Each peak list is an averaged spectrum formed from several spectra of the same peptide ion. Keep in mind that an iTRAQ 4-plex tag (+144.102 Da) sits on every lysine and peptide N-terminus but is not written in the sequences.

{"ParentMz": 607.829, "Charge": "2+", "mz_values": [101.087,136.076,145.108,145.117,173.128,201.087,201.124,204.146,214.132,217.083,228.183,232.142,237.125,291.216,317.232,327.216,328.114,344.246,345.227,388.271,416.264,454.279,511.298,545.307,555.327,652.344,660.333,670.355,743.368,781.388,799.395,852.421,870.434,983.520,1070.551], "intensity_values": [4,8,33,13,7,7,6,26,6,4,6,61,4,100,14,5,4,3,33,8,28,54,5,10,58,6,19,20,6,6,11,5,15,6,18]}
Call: SLAEDTYK
Estimated confidence: 99%
Mods: only the fixed ones
Chemical formula: C48[13C]6H87N11[15N]2O18
Bond coverage: 7 of 7
Protein match: Outer envelope pore protein 16-1, chloroplastic (OEP161, Q9ZV24)
Stretches of unproven order: none
Fragment ions: 136.076 -> Y immonium, 145.108 -> tag ion, 201.087 -> internal AE, 204.146 -> a(1), 217.083 -> internal DT, 232.142 -> b(1), 291.216 -> y(1), 317.232 -> a(2), 327.216 -> b(2)-H2O, 345.227 -> b(2), 388.271 -> a(3), 416.264 -> b(3), 454.279 -> y(2), 545.307 -> b(4), 555.327 -> y(3), 652.344 -> y(4)-H2O, 660.333 -> b(5), 670.355 -> y(4), 743.368 -> b(6)-H2O, 781.388 -> y(5)-H2O, 799.395 -> y(5), 852.421 -> y(6)-H2O, 870.434 -> y(6), 983.520 -> y(7)

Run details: The sample was prepared from Arabidopsis thaliana. Fragmentation used: HCD.